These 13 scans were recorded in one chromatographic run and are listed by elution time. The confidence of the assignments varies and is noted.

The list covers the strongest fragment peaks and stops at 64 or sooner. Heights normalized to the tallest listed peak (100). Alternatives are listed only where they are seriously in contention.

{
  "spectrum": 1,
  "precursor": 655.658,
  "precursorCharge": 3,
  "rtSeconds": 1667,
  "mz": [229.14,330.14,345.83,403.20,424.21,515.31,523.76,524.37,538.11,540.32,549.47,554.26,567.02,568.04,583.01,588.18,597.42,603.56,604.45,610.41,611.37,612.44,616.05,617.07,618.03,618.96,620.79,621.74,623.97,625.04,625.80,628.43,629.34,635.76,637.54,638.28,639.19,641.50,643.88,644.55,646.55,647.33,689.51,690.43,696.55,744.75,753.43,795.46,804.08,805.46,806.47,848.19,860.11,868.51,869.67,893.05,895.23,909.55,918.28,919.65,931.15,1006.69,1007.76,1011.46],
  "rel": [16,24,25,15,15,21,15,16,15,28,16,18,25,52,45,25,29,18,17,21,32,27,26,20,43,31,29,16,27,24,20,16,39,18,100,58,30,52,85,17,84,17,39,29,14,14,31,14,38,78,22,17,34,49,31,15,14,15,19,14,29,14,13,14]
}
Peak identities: y5 = 603.56, y6++ = 345.83, y7 = 805.46, y10++ = 568.04, y12++ = 689.51, y13++ = 753.43, y14++ = 804.08, y15++ = 868.51, b2 = 229.14, b9++ = 523.76, b11++ = 637.54, b16++ = 909.55, y7 isotope = 806.47
Rank 1: NNETKNEESIDSNLTKK as its M+1 isotope
Posterior probability: 98%
Modifications: none; Matched intensity: 27%; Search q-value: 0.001; Neutral mass: 1963.952 Da (M+1 peak)

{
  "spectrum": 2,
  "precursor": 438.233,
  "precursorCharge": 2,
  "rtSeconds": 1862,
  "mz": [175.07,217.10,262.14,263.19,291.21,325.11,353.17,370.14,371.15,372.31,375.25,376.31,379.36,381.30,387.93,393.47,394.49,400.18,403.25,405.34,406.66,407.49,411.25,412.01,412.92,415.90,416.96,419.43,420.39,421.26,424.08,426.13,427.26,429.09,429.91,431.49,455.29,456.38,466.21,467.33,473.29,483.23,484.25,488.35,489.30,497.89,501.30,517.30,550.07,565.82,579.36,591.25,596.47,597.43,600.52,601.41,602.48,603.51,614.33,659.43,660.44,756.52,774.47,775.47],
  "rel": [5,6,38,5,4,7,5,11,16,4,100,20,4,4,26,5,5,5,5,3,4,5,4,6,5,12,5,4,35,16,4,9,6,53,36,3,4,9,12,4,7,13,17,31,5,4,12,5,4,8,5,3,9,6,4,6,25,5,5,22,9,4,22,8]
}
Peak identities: y1 = 175.07, y2 = 262.14, y3 = 375.25, y4 = 488.35, y5 = 602.48, y6 = 659.43, y7 = 774.47, y7++ = 387.93, b2 = 217.10, b5 = 501.30, b6 = 614.33, y7-H2O = 756.52, b4-H2O = 370.14, b4-NH3 = 371.15, b5-H2O = 483.23, b5-NH3 = 484.25, a5 = 473.29, precursor-H2O++ = 429.09, b4-NH3 isotope = 372.31, y3 isotope = 376.31, y4 isotope = 489.30, y5 isotope = 603.51, y6 isotope = 660.44, y7 isotope = 775.47
Rank 1: TN(deam)GNILSR
Posterior probability: 99%
Modifications: deamidation on N2; Matched intensity: 62%; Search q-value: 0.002; Species: Clostridioides difficile; Neutral mass: 874.451 Da

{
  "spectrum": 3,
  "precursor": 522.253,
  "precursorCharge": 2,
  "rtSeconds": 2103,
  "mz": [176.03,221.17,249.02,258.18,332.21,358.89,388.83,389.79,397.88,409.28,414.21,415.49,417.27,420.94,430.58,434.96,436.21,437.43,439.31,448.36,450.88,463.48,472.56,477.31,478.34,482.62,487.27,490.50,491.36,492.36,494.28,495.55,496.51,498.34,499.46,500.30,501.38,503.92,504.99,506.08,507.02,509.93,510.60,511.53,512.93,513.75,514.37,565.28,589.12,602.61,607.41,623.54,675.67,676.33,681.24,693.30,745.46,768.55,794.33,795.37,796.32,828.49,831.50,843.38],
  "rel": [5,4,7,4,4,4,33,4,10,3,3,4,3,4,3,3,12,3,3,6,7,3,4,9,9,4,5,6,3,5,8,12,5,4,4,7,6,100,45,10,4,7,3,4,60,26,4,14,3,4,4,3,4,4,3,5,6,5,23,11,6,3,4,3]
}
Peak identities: y3 = 436.21, y4 = 565.28, y5 = 693.30, y6 = 794.33, y6++ = 397.88, b2 = 249.02, b4 = 478.34, y5-NH3 = 676.33, y6-H2O++ = 388.83, b3-H2O = 332.21, a2 = 221.17, precursor-H2O++ = 512.93, y6 isotope = 795.37
Rank 1: FTTQEFNR as its M+1 isotope
Posterior probability: 99%
Modifications: none; Matched intensity: 33%; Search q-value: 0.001; Neutral mass: 1042.491 Da (M+1 peak)

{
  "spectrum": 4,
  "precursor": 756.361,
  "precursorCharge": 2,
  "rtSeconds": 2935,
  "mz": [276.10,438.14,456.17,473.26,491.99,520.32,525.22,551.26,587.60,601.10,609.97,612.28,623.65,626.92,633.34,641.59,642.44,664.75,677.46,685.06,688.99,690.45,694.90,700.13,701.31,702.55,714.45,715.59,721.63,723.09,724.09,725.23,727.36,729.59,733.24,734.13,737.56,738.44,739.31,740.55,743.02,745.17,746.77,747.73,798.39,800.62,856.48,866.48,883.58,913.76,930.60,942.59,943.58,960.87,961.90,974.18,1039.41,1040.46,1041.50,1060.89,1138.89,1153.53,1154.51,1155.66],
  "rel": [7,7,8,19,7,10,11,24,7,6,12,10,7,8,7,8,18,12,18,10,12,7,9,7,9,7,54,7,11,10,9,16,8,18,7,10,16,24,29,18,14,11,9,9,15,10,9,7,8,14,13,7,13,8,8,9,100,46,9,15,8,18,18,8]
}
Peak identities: y2 = 276.10, y4 = 551.26, y5 = 714.45, y7 = 942.59, y8 = 1039.41, y8++ = 520.32, y9 = 1154.51, y11++ = 677.46, b5 = 473.26, b8 = 798.39, b5-NH3 = 456.17, y5 isotope = 715.59, y8 isotope = 1040.46, y9 isotope = 1155.66
Rank 1: GTAQN(deam)PDIYFQTR
Posterior probability: 80%
Not ruled out: GTAQ(deam)NPDIYFQTR (confidence 20%)
Too few site-determining ions to place the modification firmly.
Neutral mass: 1510.707 Da

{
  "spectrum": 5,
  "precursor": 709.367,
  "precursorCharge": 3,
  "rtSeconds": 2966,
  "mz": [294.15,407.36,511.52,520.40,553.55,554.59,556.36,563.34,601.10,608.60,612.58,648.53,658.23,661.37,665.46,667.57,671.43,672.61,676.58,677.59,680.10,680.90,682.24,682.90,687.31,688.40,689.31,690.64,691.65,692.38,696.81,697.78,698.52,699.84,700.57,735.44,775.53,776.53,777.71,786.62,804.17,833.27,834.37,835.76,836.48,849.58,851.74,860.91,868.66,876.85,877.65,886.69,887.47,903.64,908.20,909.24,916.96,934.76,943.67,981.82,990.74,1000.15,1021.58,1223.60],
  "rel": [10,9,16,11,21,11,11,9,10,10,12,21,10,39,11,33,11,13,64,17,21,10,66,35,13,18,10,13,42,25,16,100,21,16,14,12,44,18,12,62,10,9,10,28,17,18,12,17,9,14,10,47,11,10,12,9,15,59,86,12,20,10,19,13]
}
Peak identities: y2 = 294.15, y3 = 407.36, y4 = 520.40, y5 = 648.53, y6 = 735.44, y7 = 849.58, y9 = 1021.58, y9++ = 511.52, y11 = 1223.60, y11++ = 612.58, y15++ = 833.27, y16++ = 876.85, b5 = 563.34, b7 = 775.53, b8 = 903.64, b10++ = 553.55, b15++ = 804.17, y12-H2O++ = 667.57, b17-H2O++ = 908.20, y12++ or b6 = 676.58, b18++ or y18-H2O++ = 990.74, b7 isotope = 776.53
Rank 1: KFVSTLVQDSN(deam)GNSQLIM(ox)K
Posterior probability: 95%
Modifications: deamidation on N11 and oxidation on M18; Matched intensity: 29%; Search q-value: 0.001; Neutral mass: 2125.079 Da

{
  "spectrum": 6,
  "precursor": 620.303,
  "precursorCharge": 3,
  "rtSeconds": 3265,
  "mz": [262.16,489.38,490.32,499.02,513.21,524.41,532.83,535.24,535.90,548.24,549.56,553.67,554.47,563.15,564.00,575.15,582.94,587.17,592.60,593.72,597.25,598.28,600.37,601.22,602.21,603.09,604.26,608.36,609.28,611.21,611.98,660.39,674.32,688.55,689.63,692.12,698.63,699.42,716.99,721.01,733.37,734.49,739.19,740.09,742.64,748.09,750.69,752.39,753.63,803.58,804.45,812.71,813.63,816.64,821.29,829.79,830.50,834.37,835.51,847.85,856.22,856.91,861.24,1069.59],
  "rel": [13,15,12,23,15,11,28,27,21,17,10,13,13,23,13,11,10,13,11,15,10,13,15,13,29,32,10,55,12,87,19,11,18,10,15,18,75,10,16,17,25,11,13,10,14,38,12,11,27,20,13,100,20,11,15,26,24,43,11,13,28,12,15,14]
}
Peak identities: y2 = 262.16, y4 = 489.38, y6 = 733.37, y7 = 834.37, y11++ = 698.63, y12++ = 748.09, y13++ = 812.71, y14++ = 856.22, b12++ = 742.64, y6 isotope = 734.49, y7 isotope = 835.51
Rank 1: FSEVYRELTDENISR as its M+1 isotope
Posterior probability: 98%
Modifications: none; Matched intensity: 28%; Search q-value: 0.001; Neutral mass: 1857.887 Da (M+1 peak)

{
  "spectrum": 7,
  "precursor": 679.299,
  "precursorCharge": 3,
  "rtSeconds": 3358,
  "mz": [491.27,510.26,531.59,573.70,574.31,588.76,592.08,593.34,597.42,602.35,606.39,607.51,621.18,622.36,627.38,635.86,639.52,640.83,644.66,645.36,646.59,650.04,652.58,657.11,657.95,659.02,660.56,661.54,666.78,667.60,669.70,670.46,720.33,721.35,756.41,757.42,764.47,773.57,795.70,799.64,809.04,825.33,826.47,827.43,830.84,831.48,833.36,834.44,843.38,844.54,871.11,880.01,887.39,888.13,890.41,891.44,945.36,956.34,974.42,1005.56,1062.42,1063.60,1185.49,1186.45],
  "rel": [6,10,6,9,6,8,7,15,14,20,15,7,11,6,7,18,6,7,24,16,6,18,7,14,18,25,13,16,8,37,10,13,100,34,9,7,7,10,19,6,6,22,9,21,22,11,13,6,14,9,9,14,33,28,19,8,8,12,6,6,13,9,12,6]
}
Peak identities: y5 = 491.27, y6 = 606.39, y7 = 720.33, y8 = 833.36, y9 = 890.41, y10 = 1005.56, y11 = 1062.42, y12++ = 597.42, b8 = 843.38, b9 = 974.42, b11++ = 573.70, b12++ = 602.35, b13++ = 659.02, b15++ = 773.57, b16++ = 809.04, b18++ = 880.01, y18-H2O++ = 887.39, b6-H2O = 621.18, b8-H2O = 825.33, b9-H2O = 956.34, b12-H2O = 1185.49, b15-H2O++ = 764.47, b18-H2O++ = 871.11, y6 isotope = 607.51, y7 isotope = 721.35, b8-H2O isotope = 826.47, y8 isotope = 834.44, y9 isotope = 891.44, y11 isotope = 1063.60, b12-H2O isotope = 1186.45
Rank 1: EN(deam)GHTVGFMGDGINDAAAMK
Posterior probability: 90%
Modifications: deamidation on N2; Matched intensity: 52%; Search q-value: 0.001; Neutral mass: 2034.875 Da

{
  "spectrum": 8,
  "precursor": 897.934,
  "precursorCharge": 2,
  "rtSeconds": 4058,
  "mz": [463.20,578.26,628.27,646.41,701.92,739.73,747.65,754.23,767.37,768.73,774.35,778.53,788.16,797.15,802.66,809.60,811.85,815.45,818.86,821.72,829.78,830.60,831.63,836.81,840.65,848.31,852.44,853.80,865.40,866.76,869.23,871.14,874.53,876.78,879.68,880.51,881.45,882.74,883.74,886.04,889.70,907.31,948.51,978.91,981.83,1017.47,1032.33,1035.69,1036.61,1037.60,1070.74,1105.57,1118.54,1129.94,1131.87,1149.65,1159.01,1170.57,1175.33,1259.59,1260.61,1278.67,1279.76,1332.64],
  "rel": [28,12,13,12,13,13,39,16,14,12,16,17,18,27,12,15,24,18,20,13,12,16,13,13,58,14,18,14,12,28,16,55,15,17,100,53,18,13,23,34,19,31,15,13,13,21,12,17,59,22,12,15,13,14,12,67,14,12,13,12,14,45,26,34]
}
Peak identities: y5 = 463.20, y6 = 578.26, y8 = 778.53, y9 = 907.31, y10 = 1036.61, y11 = 1149.65, y12 = 1278.67, y14++ = 747.65, y15++ = 797.15, y16++ = 840.65, b6 = 646.41, b9 = 1017.47, b12 = 1332.64, y12-H2O = 1260.61, b6-H2O = 628.27, y10 isotope = 1037.60, y12 isotope = 1279.76
Rank 1: N(deam)SVSKEIEESIDSATGK
Posterior probability: 95%
Modifications: deamidation on N1; Matched intensity: 37%; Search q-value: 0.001; Species: Clostridioides difficile; Neutral mass: 1793.853 Da

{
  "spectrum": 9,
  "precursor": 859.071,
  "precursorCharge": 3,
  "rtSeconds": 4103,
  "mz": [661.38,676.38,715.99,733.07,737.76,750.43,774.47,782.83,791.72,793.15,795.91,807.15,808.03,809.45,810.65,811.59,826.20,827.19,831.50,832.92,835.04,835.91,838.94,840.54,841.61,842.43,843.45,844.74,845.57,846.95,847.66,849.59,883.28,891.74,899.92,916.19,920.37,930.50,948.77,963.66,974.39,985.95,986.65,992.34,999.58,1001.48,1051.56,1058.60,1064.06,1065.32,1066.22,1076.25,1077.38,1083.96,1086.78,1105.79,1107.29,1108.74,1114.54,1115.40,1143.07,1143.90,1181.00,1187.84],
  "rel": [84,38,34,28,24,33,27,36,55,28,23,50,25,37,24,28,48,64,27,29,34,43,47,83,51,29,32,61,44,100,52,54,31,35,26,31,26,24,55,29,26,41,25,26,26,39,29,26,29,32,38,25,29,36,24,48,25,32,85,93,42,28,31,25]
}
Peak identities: y6 = 661.38, y7 = 774.47, y18++ = 985.95, y21++ = 1181.00, b11++ = 676.38, b14++ = 807.15, b19++ = 1065.32, b20++ = 1114.54, b21++ = 1143.07, b9-NH3 or y11-H2O = 1058.60
Rank 1: DVIEFEVDKM(ox)EFGGTSLSQVGDR as its M+1 isotope
Posterior probability: 99%
Modifications: oxidation on M10; Matched intensity: 18%; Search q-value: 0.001; Neutral mass: 2574.191 Da (M+1 peak)

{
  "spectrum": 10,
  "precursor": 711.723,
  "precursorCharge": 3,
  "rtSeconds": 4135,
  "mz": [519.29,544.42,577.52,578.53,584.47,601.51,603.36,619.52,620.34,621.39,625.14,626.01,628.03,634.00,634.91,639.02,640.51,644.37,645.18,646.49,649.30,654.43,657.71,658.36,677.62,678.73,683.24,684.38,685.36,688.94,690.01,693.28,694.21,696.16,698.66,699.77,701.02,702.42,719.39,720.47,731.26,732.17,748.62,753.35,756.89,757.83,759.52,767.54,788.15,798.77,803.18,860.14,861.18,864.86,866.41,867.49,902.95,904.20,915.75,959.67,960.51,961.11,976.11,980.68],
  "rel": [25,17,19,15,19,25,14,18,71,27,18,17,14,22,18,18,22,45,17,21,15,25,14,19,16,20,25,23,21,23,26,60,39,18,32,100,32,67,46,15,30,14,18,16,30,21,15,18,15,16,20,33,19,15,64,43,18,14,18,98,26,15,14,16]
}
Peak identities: y4 = 519.29, y5 = 620.34, y6 = 719.39, y7 = 866.41, b6 = 654.43, b7 = 767.54, b11++ = 577.52, y11++ or b12++ = 634.00, y5 isotope = 621.39, y6 isotope = 720.47, y7 isotope = 867.49
Rank 1: LGNKLQLVGDDLFVTNTER as its M+1 isotope
Posterior probability: 90%
Modifications: none; Matched intensity: 22%; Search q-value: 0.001; Species: Clostridioides difficile; Neutral mass: 2132.147 Da (M+1 peak)

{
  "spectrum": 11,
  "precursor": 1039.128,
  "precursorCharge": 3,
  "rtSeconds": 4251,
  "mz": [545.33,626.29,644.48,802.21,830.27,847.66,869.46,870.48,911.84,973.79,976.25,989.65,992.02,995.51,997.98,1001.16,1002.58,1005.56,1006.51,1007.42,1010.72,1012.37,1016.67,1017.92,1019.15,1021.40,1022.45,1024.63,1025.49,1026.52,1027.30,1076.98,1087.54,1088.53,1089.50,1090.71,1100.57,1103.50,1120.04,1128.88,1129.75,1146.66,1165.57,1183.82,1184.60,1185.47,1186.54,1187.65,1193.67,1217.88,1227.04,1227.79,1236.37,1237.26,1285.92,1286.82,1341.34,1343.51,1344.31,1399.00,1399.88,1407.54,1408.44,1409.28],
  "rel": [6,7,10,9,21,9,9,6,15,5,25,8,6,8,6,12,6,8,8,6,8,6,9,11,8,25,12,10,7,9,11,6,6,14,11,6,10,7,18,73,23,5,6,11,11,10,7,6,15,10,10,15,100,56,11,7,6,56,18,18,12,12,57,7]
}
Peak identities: y11 = 1146.66, y17++ = 911.84, y21++ = 1128.88, y23++ = 1236.37, y24++ = 1285.92, y25++ = 1343.51, y26++ = 1407.54, y27+++ = 1001.16, b5-H2O = 626.29, y16++ or y7-NH3 = 830.27, y18++ or b17-H2O++ = 976.25
Rank 1: NWEDVSQGTFEYGQDLVGGGKDQDNEAR as its M+1 isotope
Posterior probability: 40%
Not ruled out: NWEDVSQGTFEYGQ(deam)DLVGGGKDQDNEAR (confidence 40%); NWEDVSQGTFEYGQDLVGGGKDQDN(deam)EAR (confidence 5%)
The 1 Da shift has two readings: isotope or deamidation.
Neutral mass: 3114.362 Da (M+1 peak)

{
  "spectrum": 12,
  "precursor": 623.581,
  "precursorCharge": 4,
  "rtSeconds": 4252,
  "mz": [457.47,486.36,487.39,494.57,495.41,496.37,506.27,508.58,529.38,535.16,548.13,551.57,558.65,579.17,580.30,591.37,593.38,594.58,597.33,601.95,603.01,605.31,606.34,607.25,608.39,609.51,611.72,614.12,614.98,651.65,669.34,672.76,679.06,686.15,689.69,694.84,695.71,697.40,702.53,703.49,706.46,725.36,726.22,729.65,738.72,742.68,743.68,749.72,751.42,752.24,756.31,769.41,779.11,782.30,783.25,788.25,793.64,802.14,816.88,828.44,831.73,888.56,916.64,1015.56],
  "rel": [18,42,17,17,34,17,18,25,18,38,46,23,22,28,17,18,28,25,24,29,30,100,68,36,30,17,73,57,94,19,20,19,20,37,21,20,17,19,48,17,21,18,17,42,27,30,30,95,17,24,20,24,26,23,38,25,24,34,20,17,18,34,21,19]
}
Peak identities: y4 = 486.36, y6 = 702.53, y8 = 888.56, y14++ = 738.72, y15++ = 788.25, b7 = 769.41, b8 = 916.64, b9 = 1015.56, b9++ = 508.58, b12++ = 651.65, b15++ = 802.14, y13++ or b13++ = 694.84, b14++ or b7-H2O = 751.42, y4 isotope = 487.39, y6 isotope = 703.49
Rank 1: ILDAKDLFVSQASLTGESEPIEK as its M+1 isotope
Posterior probability: 99%
Modifications: none; Matched intensity: 20%; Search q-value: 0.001; Neutral mass: 2490.295 Da (M+1 peak)

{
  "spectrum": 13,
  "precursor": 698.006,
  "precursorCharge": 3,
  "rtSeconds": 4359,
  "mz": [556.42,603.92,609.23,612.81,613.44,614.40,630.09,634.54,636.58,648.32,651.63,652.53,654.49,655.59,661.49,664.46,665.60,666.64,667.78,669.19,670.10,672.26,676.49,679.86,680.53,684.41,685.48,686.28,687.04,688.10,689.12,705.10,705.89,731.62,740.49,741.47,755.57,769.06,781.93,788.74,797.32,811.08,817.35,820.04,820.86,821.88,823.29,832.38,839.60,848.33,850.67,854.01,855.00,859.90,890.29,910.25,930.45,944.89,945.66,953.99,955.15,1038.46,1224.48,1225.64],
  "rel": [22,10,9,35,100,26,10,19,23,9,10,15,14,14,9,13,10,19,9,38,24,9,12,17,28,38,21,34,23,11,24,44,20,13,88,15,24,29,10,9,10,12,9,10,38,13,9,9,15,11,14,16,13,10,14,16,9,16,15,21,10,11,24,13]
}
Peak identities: y6 = 556.42, y7 = 613.44, y8 = 684.41, y9 = 755.57, b10 = 1038.46, b12 = 1224.48, b12++ = 612.81, b13++ = 669.19, b14++ = 705.10, b15++ = 740.49, b16++ = 769.06, b17++ = 817.35, y18++ or y10-H2O = 850.67, y7 isotope = 614.40, y8 isotope = 685.48, b12 isotope = 1225.64
Rank 1: DGYGNN(deam)GM(ox)LVDALAAGPLAAGK
Posterior probability: 75%
Not ruled out: DGYGN(deam)NGM(ox)LVDALAAGPLAAGK (confidence 15%)
Too few site-determining ions to place the modification firmly.
Neutral mass: 2090.996 Da

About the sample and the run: Sample source (organism): Clostridioides difficile 050-P50-2011. The study examines how Clostridioides difficile adapts to iron limitation and what role the ferric uptake regulator Fur plays, using transcriptomics, proteomics and metabolomics. Wild type and a fur mutant were grown in minimal medium with low (0.2 µM) or high (15 µM) iron and harvested in exponential phase. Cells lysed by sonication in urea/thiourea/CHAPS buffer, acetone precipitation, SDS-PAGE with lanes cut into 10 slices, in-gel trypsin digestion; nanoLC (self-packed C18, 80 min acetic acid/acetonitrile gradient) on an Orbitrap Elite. Experimental condition: material: cells (cytoplasmic proteome); genotype: wild type; treatment: low iron; dose: 0.2 µM iron; time: exponential growth phase; medium: Clostridium difficile minimal medium (CDMM). The peptides come from proteins digested with trypsin. MS instrument: LTQ Orbitrap Elite | fragmentation: CID. Fragment tolerance: 0.5 m/z.